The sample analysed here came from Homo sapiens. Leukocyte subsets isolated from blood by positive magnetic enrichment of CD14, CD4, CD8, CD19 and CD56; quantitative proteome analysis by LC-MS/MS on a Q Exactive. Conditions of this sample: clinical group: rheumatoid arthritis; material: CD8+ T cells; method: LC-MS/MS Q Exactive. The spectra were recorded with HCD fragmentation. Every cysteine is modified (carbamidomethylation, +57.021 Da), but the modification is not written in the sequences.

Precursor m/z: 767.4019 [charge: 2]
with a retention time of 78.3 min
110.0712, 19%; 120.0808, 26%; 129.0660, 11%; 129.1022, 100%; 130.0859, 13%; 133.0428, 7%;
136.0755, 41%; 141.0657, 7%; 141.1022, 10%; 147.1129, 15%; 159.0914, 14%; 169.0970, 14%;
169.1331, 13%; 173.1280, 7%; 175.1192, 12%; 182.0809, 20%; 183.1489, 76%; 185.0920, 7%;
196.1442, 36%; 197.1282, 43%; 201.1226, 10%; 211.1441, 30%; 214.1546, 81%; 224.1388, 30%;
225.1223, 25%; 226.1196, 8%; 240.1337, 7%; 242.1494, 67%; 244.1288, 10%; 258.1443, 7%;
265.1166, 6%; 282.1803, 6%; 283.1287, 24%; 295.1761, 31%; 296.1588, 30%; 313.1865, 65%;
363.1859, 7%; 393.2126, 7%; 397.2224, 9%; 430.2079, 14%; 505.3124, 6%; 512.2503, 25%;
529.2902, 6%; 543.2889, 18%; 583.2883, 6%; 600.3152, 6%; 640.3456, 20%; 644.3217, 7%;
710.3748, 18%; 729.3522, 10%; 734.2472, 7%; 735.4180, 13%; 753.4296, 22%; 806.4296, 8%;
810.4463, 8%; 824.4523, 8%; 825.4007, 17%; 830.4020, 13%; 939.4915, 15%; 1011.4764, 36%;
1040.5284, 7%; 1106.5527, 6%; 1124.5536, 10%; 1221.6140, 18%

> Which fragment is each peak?
y(1) = 182.0809 | y(2) = 283.1287 | y(6) = 710.3748 | y(7) = 825.4007 | y(8) = 1011.4764 | y(9) = 1124.5536 | y(10) = 1221.6140 | b(2) = 242.1494 | b(3) = 313.1865 | y(2)-H2O = 265.1166 | y(9)-H2O = 1106.5527 | b(2)-H2O = 224.1388 | b(2)-NH3 = 225.1223 | b(3)-H2O = 295.1761 | b(3)-NH3 = 296.1588 | b(4)-NH3 = 393.2126 | b(5)-H2O = 505.3124 | a(2) = 214.1546 | int(AP-CO) = 141.1022 | int(AP) = 169.0970 | int(PI-CO) = 183.1489 | int(PI) = 211.1441 | int(DK) = 244.1288 | int(LAP) = 282.1803 | int(PIW) = 397.2224 | int(WDK) = 430.2079 | int(PIWD) = 512.2503 | int(IWDK) = 543.2889 | int(PIWDK) = 640.3456 | int(PIWDKL) = 753.4296 | imm. Y = 136.0755 | imm. W = 159.0914

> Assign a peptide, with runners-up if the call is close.
QLAPIWDKLGETY
Match probability: 0.99